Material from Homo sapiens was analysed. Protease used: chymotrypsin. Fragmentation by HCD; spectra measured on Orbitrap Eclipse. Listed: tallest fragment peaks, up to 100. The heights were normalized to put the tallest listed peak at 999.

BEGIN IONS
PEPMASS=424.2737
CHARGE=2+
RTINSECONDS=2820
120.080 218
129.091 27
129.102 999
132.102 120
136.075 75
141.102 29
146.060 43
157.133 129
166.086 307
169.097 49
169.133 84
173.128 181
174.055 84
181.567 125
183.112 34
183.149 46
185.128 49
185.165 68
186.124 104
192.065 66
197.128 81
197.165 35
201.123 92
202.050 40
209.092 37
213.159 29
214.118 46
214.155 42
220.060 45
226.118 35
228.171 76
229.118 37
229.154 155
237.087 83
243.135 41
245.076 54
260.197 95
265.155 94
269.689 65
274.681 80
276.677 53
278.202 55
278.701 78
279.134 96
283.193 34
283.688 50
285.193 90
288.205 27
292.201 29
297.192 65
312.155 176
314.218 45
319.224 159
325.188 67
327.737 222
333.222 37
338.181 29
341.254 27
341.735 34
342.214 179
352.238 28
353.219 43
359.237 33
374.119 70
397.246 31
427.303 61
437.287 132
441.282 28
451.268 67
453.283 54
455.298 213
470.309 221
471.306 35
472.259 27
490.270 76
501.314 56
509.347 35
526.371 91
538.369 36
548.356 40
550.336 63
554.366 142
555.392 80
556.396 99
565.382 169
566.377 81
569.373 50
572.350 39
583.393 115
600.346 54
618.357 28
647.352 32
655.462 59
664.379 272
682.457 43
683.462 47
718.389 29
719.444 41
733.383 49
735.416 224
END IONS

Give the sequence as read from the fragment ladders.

Taking the precursor at m/z 424.2737 with its charge of 2+, we get a neutral mass of 846.533 Da.

y series, C-terminal residue first, counted from water plus a proton (19.018):
y1 166.086: +147.068 = F
y2 265.155: +99.069 = V
y(n) 719.444: +454.289 = residues not identified by this step
The whole peptide (MH+) lies 128.10 above the last y ion, matching K

Stepping through the b ions from the N-terminus, beginning from a proton (1.007):
b2 186.124: +185.117 = a gap that could be G + K
b(n) 342.214: +156.090 = a gap that could be R, or G + V
b(n) 470.309: +128.095 = K
b(n) 583.393: +113.084 = L/I
b(n) 682.457: +99.064 = V
Step from the final b ion to the whole peptide (MH+ - H2O): 147.07 = F

The complement of y 719.444 lies 57.02 from b 186.124: G

Together the steps give KG<gap 156.090>KLVF, with each open stretch written as its mass. Any L could be I.

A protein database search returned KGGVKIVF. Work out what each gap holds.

156.090: GV, 156.090 by calculation
Whole peptide: calculated 846.533 Da, measured 846.533.

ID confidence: 99%
Identified fragments:
mz,ion
166.086,y1
470.309,b5
120.080,imm(F)
342.214,b4
565.382,b6-H2O
583.393,b6
186.124,b2
265.155,y2
285.193,GVK internal
325.188,b4-NH3
453.283,b5-NH3
283.688,b6-NH3++
169.097,b2-NH3
214.118,GGV internal
314.218,a4
682.457,b7
719.444,y7
333.222,b7-NH3++
226.118,b3-NH3
341.735,b7++
283.193,b6-H2O++
292.201,b6++
341.254,VKI internal